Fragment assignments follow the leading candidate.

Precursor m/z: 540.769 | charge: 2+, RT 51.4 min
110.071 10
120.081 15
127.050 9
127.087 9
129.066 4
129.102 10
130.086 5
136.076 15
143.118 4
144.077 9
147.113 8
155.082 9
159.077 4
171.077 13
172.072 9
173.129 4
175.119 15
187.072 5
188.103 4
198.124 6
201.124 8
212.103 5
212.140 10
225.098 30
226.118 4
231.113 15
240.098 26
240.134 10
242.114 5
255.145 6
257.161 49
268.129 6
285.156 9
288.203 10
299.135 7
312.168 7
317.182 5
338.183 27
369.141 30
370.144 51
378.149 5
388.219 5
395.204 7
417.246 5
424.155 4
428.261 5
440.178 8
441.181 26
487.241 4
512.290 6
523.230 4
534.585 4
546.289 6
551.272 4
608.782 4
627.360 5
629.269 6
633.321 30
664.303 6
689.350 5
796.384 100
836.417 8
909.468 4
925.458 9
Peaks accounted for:
y1 +R	175.119
y2 +L	288.203
y3 +E	417.246
y4 +E	546.289
y5 +S	633.321
y6 +Y	796.384
y7 +I	909.468
b1 +(cam)-N	172.072
b2 +I	285.156
b2-NH3	268.129
a1	144.077
a2	257.161
immonium Y	136.076
Candidate sequences:
1) (cam)-NIYSEELR, probability 90%
PTMs: carbamidomethylation on the N-terminus
Calculated mass: 1079.5247 Da
Backbone bonds with an ion: 7 of 7
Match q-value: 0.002
Protein's organism: Homo sapiens
Neutral mass: 1079.523 Da
Order not fixed by the main ion series: none

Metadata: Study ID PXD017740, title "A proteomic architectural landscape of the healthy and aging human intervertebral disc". The sample was sourced from Homo sapiens. The sample: material: intervertebral disc; extract: 4M guanidine hydrochloride extract, tryptic peptides; fraction: high pH reversed-phase fraction 2. Protease for the digest: trypsin. Measured on Orbitrap Fusion Lumos (HCD).